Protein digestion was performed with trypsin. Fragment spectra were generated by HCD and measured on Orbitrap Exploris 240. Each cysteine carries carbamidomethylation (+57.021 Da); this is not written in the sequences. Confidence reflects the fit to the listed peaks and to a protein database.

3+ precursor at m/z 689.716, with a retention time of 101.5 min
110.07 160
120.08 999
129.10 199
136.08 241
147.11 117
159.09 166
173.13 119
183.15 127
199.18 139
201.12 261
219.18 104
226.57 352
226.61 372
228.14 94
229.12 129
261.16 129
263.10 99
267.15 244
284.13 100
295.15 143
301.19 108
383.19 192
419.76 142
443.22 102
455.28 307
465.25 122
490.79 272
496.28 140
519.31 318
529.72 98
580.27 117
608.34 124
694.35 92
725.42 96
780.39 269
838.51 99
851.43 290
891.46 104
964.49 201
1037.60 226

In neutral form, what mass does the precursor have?
Computed: 2066.126 Da. Method: (m/z − 1.00728) × 3.

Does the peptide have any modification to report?
No, there is none to report.

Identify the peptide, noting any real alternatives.
1) FFSLLPGEVILASLDGFNK: very strong, 99%

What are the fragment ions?
147.11 is y1 +K; 261.16 is y2 +N; 465.25 is y4 +GF; 580.27 is y5 +D; 780.39 is y7 +SL; 851.43 is y8 +A; 964.49 is y9 +L; 295.15 is b2 +FF; 608.34 is b5 +SLL; 891.46 is b8 +PGE; 129.10 is y1-H2O; 267.15 is a2; 284.13 is internal-PGE; 383.19 is internal-PGEV; 496.28 is internal-PGEVI; 120.08 is imm. F

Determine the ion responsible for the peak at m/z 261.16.
m/z 261.16 is assigned as y2, that is, the last 2 residues (NK), charge 1+.

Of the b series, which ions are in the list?
b2, b5 and b8.

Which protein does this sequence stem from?
Protein EARLY-RESPONSIVE TO DEHYDRATION 7, chloroplastic (ERD7, O48832), residues 349 to 367; it is shared, with other genes numbering 1.

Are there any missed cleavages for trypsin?
No, none.